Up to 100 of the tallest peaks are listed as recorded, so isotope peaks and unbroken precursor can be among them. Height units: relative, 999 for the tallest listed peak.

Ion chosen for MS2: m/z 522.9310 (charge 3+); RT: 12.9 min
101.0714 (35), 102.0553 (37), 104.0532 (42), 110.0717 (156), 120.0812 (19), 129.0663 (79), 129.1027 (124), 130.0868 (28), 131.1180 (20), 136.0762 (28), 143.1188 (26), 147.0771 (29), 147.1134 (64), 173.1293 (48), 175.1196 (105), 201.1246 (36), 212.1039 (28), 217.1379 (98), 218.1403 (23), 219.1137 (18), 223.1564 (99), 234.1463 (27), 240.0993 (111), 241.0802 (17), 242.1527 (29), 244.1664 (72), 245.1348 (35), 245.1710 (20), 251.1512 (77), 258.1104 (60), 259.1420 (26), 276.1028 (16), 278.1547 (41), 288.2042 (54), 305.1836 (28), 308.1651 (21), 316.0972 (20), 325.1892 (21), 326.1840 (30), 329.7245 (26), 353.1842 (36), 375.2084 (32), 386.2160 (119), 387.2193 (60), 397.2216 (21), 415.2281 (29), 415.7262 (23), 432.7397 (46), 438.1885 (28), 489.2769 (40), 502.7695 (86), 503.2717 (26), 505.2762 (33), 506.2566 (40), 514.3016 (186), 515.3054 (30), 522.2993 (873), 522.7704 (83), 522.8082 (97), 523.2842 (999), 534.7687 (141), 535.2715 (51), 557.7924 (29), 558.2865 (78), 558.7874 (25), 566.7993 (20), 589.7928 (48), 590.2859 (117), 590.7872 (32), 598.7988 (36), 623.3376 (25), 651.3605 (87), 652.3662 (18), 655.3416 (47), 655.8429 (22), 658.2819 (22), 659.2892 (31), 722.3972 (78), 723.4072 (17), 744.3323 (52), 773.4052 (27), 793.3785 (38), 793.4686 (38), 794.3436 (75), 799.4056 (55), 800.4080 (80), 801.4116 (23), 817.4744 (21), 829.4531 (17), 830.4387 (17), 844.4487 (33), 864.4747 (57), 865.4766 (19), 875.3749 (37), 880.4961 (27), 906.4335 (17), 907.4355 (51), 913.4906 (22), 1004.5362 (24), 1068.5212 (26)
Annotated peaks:
y4	514.3016
immonium H	110.0717
y10^2	534.7687
y11-NH3^2	590.2859
b2-H2O	240.0993
y1	175.1196
y5	651.3605
y10-CH4SO^2	502.7695
y6	722.3972
b2	258.1104
y8	864.4747
y2	288.2042
y10^2 13C	535.2715
y11-H2O^2	589.7928
y12^2	655.3416
y8^2	432.7397
immonium M	104.0532
y9^2	506.2566
a1	102.0553
b3-H2O	353.1842
y11^2	598.7988
immonium Q	101.0714
y11-NH3^2 13C	590.7872
y4 13C	515.3054
y5^2	326.1840
y10-CH4SO^2 13C	503.2717
y10	1068.5212
y12-CH4SO^2	623.3376
y10-CH4SO	1004.5362
y12^2 13C	655.8429
y7^2	397.2216
y11-CH4SO^2	566.7993
y8 13C	865.4766
y5 13C	652.3662
y6 13C	723.4072
b2-NH3	241.0802
GM[+15.9949]A internal	276.1028
Putative IDs:
1) EQLQGM[+15.9949]AAAHPELR - 0.99
PTMs: oxidation on M6
Molecular formula: C65H107N21O22S
Matched intensity: 31%
Cleavages seen: 11 of 13
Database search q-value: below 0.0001
Taxon: Nitratidesulfovibrio vulgaris
Order not shown by the fragments: E1-Q2, P11-E12

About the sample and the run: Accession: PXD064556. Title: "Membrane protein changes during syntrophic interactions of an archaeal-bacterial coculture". The study's record names Nitratidesulfovibrio vulgaris str. Hildenborough and Methanococcus maripaludis S2. The sample: material: whole cells; medium: CCMA medium, anaerobic, 37 °C; time: stationary phase. The peptides come from proteins digested with trypsin. Mass spectrometer Orbitrap Exploris 480, fragmentation HCD.